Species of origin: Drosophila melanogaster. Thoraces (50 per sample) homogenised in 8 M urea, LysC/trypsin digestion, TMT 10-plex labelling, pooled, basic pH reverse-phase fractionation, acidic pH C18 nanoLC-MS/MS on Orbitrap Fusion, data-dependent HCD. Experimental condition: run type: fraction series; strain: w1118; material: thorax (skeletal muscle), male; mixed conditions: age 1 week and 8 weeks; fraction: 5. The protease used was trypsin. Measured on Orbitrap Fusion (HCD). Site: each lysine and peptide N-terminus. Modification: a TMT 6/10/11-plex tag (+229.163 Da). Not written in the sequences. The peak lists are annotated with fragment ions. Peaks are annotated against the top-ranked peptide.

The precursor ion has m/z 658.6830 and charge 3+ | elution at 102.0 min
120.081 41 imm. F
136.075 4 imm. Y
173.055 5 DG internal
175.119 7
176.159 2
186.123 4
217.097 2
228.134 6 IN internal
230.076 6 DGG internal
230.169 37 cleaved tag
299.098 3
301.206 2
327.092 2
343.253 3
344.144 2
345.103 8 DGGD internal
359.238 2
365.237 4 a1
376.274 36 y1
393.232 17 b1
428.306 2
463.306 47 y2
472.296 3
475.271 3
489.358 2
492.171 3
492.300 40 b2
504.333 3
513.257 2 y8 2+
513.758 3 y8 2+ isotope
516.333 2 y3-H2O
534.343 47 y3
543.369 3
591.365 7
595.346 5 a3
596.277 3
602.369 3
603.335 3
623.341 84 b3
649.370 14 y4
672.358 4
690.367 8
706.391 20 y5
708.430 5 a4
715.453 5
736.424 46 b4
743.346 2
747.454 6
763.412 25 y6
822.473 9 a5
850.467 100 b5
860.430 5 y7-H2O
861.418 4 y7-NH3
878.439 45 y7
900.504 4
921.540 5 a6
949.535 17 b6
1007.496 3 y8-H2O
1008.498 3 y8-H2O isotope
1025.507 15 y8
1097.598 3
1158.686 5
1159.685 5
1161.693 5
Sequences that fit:
  YVMINVFDGGDASK: almost certain, 99%
Mods: only the fixed ones; Molecular formula: C83[13C]8H142N18[15N]2O26S; Matched intensity: 86%; Stretches of unproven order: none